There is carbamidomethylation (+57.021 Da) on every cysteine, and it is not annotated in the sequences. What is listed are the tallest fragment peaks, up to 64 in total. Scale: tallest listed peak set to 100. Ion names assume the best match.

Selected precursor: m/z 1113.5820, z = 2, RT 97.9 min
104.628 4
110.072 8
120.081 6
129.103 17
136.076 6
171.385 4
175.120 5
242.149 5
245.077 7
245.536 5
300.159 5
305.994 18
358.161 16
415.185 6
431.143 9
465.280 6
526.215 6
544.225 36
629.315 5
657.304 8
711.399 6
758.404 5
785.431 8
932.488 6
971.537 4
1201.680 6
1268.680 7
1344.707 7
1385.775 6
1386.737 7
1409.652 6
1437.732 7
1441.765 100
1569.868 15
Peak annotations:
y1 +R	175.120
y7	711.399
y9 +LF	971.537
y12 +EIM	1344.707
y13 +P	1441.765
y14 +K	1569.868
y14++	785.431
b3 +DAI	300.159
b4 +D	415.185
b5 +E	544.225
b6 +I	657.304
b13++	758.404
b5-H2O	526.215
b17-H2O++	932.488
a6	629.315
DE internal	245.077
IDE internal	358.161
imm. H	110.072
imm. F	120.081
Candidate: DAIDEIKPEIMLFGATHIGR (90%)
Modifications: none
Elemental formula: C99H160N26O30S
Matched intensity: 69%
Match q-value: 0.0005
Source protein: Alpha-subunit of electron transfer flavoprotein (etfA1, Q188I8)
Protein positions: 92-111
Species: Clostridioides difficile

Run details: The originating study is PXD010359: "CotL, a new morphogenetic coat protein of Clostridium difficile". This one is from Clostridioides difficile 630. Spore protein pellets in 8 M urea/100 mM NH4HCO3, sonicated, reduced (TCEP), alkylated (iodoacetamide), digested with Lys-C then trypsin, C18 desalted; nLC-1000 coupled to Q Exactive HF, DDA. Recorded for this sample: strain: 630; material: spores; extract: total spore proteins, urea 8 M. The peptides result from digestion with trypsin. Acquisition details: instrument Q Exactive HF, fragmentation HCD.